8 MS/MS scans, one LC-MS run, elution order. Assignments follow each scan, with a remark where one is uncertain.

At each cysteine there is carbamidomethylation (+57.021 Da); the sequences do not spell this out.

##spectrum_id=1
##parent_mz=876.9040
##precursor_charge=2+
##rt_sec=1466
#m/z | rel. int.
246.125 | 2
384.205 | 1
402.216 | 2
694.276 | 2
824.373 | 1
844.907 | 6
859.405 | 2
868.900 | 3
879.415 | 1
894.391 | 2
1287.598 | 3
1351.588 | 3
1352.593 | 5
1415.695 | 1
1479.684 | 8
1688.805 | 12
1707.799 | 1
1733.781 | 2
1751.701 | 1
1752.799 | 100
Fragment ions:
246.13  a2
384.21  b3-H2O
402.22  b3
694.28  y5
844.91  prec-CH4SO^2
859.41  b7
894.39  y7
1287.60  y11-CH4SO
1351.59  y11
1352.59  y11 13C
1479.68  y12
1752.80  prec
Proposed sequence: CLKPCTVTVEEM(ox)NR (strong, 90%)
Cleavages seen: 4 of 13

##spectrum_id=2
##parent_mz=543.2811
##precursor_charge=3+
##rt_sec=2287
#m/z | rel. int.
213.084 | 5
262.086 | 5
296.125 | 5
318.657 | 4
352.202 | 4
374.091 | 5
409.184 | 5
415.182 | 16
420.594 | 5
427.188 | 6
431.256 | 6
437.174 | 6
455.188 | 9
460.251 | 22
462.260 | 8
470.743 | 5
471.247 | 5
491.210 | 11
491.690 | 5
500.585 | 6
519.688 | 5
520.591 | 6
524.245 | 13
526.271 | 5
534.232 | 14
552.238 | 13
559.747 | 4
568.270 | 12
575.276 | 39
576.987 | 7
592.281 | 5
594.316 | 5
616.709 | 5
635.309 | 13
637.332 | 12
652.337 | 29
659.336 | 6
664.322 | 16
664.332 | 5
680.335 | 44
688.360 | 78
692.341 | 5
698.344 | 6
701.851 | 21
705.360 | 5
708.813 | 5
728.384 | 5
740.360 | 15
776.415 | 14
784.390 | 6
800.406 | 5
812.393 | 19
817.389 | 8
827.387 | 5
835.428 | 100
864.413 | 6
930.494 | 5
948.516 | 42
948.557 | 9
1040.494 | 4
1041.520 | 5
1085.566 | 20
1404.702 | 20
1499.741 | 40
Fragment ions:
415.18  int(PSET)
455.19  int(SETH)
460.25  y4
470.74  b8^2
471.25  b8^2 13C
491.21  int(FLDD)
500.59  y13^3
552.24  int(PSETH)
575.28  y5
652.34  a6
680.34  b6
688.36  y6
701.85  y12^2
835.43  y7
930.49  y8-H2O
948.52  y8
1085.57  y9
1499.74  y13
Proposed sequence: KPSETHLFLDDAVR (strong, 90%)
Cleavages seen: 8 of 13

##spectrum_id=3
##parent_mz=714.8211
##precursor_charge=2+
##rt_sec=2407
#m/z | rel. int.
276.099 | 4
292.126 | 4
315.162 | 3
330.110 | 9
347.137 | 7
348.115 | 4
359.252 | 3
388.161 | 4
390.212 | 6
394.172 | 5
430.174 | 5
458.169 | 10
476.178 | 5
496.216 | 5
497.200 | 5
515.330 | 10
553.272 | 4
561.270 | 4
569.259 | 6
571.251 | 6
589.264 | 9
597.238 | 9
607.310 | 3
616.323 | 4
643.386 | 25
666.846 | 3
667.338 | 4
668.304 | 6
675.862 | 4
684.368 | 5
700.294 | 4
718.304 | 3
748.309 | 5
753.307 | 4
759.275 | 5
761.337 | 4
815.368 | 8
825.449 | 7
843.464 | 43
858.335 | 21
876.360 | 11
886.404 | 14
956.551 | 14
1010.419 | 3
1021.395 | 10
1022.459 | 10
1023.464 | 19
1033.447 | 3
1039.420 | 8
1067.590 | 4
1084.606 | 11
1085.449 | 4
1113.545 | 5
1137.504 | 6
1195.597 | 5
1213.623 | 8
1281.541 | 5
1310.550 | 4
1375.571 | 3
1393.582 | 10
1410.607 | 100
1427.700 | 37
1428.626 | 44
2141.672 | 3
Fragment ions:
292.13  b2
388.16  b3-H2O
390.21  y3
430.17  b7-NH3^2
553.27  y4
569.26  y9^2
597.24  b5-NH3
668.30  y5
761.34  b6
815.37  y6
876.36  b7
886.40  y7
1023.46  y8
1039.42  b8
1137.50  y9
1428.63  prec
Proposed sequence: QYNHAFDYWGK (very strong, 99%)
Cleavages seen: 7 of 10

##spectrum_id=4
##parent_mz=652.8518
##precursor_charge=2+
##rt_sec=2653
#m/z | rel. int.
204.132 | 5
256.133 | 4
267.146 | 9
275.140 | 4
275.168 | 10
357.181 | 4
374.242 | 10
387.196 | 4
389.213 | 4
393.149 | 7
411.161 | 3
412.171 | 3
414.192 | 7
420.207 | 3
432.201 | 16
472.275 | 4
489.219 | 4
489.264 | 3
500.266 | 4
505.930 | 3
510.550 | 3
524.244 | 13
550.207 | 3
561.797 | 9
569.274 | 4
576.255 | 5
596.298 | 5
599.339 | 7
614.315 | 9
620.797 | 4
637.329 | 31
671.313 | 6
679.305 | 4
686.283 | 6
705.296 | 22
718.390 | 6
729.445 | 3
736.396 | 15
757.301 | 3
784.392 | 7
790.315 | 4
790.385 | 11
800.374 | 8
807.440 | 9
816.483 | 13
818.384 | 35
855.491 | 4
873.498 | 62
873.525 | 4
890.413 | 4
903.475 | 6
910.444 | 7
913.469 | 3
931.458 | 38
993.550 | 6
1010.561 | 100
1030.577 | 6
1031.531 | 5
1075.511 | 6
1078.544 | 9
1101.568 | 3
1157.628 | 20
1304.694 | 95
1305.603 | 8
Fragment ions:
204.13  y2
267.15  a2
275.17  y3
374.24  y4
411.16  int(HGSE)
414.19  b3-H2O
432.20  b3
489.22  b4
576.26  b5
705.30  b6
729.45  y7
790.39  a7
800.37  b7-H2O
816.48  y8
818.38  b7
855.49  y9-H2O
873.50  y9
903.48  a8
931.46  b8
1010.56  y10
1101.57  b10
1157.63  y11
1304.69  prec
Proposed sequence: FFHGSELIVAGK (very strong, 99%)
Cleavages seen: 10 of 11

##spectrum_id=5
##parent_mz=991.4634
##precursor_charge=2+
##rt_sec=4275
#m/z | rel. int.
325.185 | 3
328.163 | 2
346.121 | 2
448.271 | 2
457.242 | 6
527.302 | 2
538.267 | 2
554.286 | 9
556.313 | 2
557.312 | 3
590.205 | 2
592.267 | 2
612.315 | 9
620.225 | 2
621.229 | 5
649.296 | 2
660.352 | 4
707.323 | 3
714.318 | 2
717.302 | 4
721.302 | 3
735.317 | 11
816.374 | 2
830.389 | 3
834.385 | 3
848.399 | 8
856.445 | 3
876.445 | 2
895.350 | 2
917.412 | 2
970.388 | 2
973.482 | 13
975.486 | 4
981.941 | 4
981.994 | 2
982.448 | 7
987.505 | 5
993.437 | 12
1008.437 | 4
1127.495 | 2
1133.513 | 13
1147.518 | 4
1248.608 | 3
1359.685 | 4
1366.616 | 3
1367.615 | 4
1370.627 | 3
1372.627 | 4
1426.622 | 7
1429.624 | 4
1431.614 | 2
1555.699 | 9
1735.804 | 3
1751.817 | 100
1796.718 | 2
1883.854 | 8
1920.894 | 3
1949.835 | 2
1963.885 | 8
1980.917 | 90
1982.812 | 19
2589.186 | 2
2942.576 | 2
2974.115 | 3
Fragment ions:
325.19  int(PVQ)
328.16  b3
457.24  y3
538.27  b5-NH3
556.31  y4
612.32  b6
714.32  y11^2
856.45  y6
982.45  prec-H2O^2
1370.63  y10
1426.62  b12
1555.70  y12
1751.82  y14
Proposed sequence: VMPVQGPCQENWVFYK (very strong, 99%)
Cleavages seen: 8 of 15

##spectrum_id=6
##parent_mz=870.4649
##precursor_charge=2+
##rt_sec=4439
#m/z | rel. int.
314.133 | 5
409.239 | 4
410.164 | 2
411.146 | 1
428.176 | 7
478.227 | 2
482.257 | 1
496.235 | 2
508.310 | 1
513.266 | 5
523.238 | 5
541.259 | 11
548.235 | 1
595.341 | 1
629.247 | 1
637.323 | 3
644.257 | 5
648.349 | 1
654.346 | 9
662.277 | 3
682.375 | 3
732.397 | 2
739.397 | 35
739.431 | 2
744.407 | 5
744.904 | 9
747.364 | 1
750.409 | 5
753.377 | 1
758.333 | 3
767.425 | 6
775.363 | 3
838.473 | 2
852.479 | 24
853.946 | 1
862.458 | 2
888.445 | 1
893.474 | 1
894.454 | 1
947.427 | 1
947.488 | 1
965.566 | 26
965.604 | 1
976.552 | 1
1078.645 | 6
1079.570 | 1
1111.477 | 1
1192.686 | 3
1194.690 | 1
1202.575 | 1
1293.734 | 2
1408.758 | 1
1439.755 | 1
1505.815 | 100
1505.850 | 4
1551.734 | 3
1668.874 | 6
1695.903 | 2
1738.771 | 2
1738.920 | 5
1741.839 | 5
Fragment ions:
314.13  int(PDT)
409.24  y3
428.18  int(PDTN)
508.31  y4
541.26  int(PDTNI)
548.24  b5
595.34  y5
644.26  b6-H2O
654.35  int(PDTNIL)
662.28  b6
682.38  y6
739.40  y7
744.41  y14-H2O^2
744.90  y14-NH3^2
747.36  a7
758.33  b7-NH3
775.36  b7
852.48  y8
888.45  b8
965.57  y9
1078.65  y10
1192.69  y11
1293.73  y12
1408.76  y13
1505.82  y14
1668.87  y15
Proposed sequence: AYPDTNILLGSSVYVK (very strong, 99%)
Cleavages seen: 13 of 15

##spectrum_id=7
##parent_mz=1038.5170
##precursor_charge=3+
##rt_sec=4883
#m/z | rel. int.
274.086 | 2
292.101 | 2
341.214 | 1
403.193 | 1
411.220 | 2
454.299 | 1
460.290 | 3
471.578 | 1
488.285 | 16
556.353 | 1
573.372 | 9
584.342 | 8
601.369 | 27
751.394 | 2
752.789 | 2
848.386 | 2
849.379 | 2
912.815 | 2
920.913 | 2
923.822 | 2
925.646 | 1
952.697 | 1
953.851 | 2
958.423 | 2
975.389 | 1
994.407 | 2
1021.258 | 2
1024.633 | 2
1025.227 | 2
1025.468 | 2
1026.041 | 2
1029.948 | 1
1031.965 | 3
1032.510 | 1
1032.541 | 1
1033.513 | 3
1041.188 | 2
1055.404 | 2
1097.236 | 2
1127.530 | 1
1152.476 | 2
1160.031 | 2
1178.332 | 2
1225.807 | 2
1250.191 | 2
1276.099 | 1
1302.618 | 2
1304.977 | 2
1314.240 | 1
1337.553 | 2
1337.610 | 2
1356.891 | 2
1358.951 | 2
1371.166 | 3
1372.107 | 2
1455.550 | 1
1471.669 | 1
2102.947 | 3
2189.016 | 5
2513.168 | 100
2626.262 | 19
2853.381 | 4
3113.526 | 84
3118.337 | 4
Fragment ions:
460.29  a4
488.29  b4
573.37  a5
584.34  b5-NH3
601.37  b5
848.39  y14^2
920.91  y15-H2O^2
958.42  y16^2
1032.51  prec-H2O^3
2189.02  y19
2513.17  y22
2626.26  y23
2853.38  y25
3113.53  prec
Proposed sequence: IFNLLPVQSVSGYPQGVEDEQECLHVR (weak, 60%)

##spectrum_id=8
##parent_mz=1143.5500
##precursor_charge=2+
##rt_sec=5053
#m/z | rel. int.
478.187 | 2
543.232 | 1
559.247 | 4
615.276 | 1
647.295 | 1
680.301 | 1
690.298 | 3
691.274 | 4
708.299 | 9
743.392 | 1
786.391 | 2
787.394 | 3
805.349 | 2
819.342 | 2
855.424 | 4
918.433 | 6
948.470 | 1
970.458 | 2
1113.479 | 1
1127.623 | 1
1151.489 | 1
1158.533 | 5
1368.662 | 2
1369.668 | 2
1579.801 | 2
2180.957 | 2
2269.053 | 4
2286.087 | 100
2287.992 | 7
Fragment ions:
478.19  b4
559.25  b5-H2O
647.30  y5
680.30  a6
691.27  b6-NH3
708.30  b6
805.35  b7
819.34  y7
855.42  y15^2
918.43  b8
948.47  y17^2
1158.53  y10
1368.66  y12
1369.67  y12 13C
2286.09  prec
Proposed sequence: FNESVMPIPLPEIGDNQEEK (strong, 90%)
Cleavages seen: 9 of 19

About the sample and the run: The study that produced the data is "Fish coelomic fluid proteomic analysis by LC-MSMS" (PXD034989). The study characterises the proteome of rainbow trout coelomic fluid and looks for proteins that explain why salmonid eggs stay viable after ovulation. Coelomic fluid from three salmonid species was compared with ovarian fluid from non-salmonid fishes. Rainbow trout coelomic fluid was also fractionated by gel filtration and anion exchange, and the fractions that preserved egg viability were analysed. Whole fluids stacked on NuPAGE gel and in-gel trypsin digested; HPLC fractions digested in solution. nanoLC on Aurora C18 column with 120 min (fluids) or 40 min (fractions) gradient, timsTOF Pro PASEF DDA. Proteins were proteolysed with trypsin. Tandem mass spectra were obtained on timsTOF Pro.